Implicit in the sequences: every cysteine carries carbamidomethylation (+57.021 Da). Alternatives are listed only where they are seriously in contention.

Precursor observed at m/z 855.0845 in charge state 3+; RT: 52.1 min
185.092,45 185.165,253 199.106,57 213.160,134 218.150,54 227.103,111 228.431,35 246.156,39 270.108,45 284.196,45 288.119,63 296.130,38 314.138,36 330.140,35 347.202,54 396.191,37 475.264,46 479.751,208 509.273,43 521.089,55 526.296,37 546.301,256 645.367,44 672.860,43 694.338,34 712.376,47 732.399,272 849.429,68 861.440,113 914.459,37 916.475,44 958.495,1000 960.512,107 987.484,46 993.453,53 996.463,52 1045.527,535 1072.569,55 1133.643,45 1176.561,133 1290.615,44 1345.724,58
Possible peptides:
1. VIANGAWGFAATNNMSPESVAQTAR [confident]
Modifications: none
Elemental formula: C110H171N33O36S
Theoretical neutral mass: 2562.2285 Da
Share of listed intensity explained: 79%
Bond coverage: 16 of 24
Organism: Caulobacter vibrioides
Precursor neutral mass: 2562.232 Da
Order not fixed by the main ion series: V1-I2, N4-A6, G8-F9, A10-N13, A24-R25
Peak assignments:
* 246.156 = y(2)
* 347.202 = y(3)
* 475.264 = y(4)
* 546.301 = y(5)
* 645.367 = y(6)
* 732.399 = y(7)
* 861.440 = y(8)
* 958.495 = y(9)
* 479.751 = y(9)++
* 1045.527 = y(10)
* 1176.561 = y(11)
* 1290.615 = y(12)
* 213.160 = b(2)
* 284.196 = b(3)
* 526.296 = b(6)
* 712.376 = b(7)
* 916.475 = b(9)
* 509.273 = b(6)-NH3
* 185.165 = a(2)
* 185.092 = internal SP
* 199.106 = internal PE-CO
* 227.103 = internal PE
* 330.140 = internal TNN

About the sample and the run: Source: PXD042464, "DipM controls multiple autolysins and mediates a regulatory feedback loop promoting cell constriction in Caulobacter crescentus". This one is from Caulobacter vibrioides. Sample conditions: strain: NA1000 derivative; material: cells; extract: anti-FLAG co-immunoprecipitation after formaldehyde crosslinking. The digest was prepared with trypsin. Data were collected with HCD fragmentation on Q Exactive Plus.